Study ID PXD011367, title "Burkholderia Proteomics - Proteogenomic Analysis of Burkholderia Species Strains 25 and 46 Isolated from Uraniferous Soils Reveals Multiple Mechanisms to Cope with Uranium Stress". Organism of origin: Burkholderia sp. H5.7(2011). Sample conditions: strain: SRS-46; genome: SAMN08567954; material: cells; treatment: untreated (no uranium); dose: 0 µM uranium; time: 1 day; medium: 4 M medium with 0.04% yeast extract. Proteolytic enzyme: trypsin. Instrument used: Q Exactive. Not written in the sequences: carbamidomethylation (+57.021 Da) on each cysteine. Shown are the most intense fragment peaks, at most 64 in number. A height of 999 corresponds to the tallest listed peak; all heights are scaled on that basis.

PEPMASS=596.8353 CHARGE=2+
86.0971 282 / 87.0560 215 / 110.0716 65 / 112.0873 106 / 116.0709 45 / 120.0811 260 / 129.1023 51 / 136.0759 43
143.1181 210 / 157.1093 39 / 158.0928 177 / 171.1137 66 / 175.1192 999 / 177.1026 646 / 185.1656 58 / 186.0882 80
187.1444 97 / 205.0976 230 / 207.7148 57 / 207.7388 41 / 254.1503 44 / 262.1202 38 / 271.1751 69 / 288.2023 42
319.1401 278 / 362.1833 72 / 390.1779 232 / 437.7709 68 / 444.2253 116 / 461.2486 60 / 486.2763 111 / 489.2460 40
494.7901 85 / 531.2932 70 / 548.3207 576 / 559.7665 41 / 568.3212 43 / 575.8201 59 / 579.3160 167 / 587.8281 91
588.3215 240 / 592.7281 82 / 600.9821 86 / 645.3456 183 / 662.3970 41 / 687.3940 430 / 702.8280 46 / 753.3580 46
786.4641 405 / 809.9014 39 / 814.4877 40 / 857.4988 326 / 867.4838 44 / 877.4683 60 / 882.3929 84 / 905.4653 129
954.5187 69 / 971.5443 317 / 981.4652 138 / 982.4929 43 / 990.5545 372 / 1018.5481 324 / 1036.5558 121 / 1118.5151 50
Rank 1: GFNAVRPYLR
ID confidence: confident, 99%
Alternative assignments: none
Mods: none
Elemental formula: C55H85N17O13
Monoisotopic mass: 1191.6513 Da
Backbone bonds with an ion: 8 of 9
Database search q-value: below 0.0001
Residues whose order the peaks leave open: P7-Y8
Explained peaks: 86.10: L/I immonium | 87.06: N immonium | 112.09: R-NH3 immonium | 120.08: F immonium | 136.08: Y immonium | 157.11: y1-H2O+ | 158.09: y1-NH3+ | 175.12: y1+ | 177.10: a2+ | 186.09: internal-NA | 205.10: b2+ | 262.12: internal-FN | 271.18: y2-NH3+ | 288.20: y2+ | 319.14: b3+ | 362.18: a4+ | 390.18: b4+ | 437.77: y7++ | 486.28: y8-NH3++ | 489.25: b5+ | 494.79: y8++ | 531.29: y4-NH3+ | 548.32: y4+ | 568.32: y9++ | 587.83: parent-H2O++ | 588.32: parent-NH3++ | 645.35: b6+ | 687.39: y5-NH3+ | 786.46: y6-NH3+ | 857.50: y7-NH3+ | 877.47: a8+ | 905.47: b8+ | 971.54: y8-NH3+ | 990.55: a9+ | 1018.55: b9+
Probable co-eluting peptide: GITINTAHVEYETANR [z=3] - 171.11: b2+ | 461.25: y4+ | 753.36: y6+ | 882.39: y7+ | 981.47: y8+